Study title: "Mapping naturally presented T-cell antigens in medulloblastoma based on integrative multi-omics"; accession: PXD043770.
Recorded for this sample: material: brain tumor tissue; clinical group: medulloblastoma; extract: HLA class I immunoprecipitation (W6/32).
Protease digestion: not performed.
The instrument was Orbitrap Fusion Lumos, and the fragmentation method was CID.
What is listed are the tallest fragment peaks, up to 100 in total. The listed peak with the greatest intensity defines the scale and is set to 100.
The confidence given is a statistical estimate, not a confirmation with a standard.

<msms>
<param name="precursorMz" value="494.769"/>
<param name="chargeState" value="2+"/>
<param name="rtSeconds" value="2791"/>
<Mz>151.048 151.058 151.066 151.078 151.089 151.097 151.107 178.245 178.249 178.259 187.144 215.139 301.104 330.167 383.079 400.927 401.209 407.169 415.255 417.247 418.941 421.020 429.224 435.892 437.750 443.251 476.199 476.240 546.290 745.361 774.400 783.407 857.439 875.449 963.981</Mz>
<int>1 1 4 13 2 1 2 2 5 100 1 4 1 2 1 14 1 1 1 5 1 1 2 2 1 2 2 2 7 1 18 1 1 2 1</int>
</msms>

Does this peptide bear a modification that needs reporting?
No reportable modification.

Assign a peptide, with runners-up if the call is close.
ITDLEERL
Match probability: 98%

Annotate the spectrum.
187.144  a2
215.139  b2
330.167  b3
415.255  a4
417.247  y3
429.224  b7(2+)
443.251  b4
546.290  y4
774.400  y6
857.439  b7
875.449  y7

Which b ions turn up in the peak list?
b2, b3, b4 and b7.

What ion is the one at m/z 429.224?
The ion at m/z 429.224 is b7(2+), corresponding to the first 7 residues (ITDLEER), charge 2+.

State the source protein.
Myosin-9 (MYH9, P35579), residues 1029 to 1036.

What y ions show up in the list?
y3, y4, y6 and y7.